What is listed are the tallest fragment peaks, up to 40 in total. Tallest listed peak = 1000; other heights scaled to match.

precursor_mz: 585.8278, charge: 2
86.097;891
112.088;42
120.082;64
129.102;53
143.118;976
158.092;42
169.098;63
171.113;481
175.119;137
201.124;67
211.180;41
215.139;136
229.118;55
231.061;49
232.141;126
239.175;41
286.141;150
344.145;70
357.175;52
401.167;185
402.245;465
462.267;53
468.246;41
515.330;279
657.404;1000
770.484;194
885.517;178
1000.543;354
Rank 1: GLDDLAALGLGR
Assignment confidence: confident, 99%
Lower-ranked matches: none
Modifications: none
Chemical formula: C50H87N15O17
Share of listed intensity explained: 91%
Backbone bonds with an ion: 8 of 11
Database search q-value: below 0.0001
Neutral mass: 1169.641 Da
Residues the ladder does not order: G1-L2, G9-L10
Annotated peaks:
* 86.097 = L/I immonium
* 112.088 = R-NH3 immonium
* 143.118 = a2
* 158.092 = y1-NH3
* 171.113 = b2
* 175.119 = y1
* 201.124 = internal LD-CO
* 229.118 = internal LD
* 231.061 = internal DD
* 232.141 = y2
* 286.141 = b3
* 344.145 = internal LDD
* 401.167 = b4
* 402.245 = y4
* 515.330 = y5
* 657.404 = y7
* 770.484 = y8
* 885.517 = y9
* 1000.543 = y10

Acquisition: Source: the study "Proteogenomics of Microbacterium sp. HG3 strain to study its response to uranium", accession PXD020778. The sample is from Microbacterium sp. Sample conditions: strain: HG3. Protein digestion was performed with trypsin. Measured on Q Exactive HF.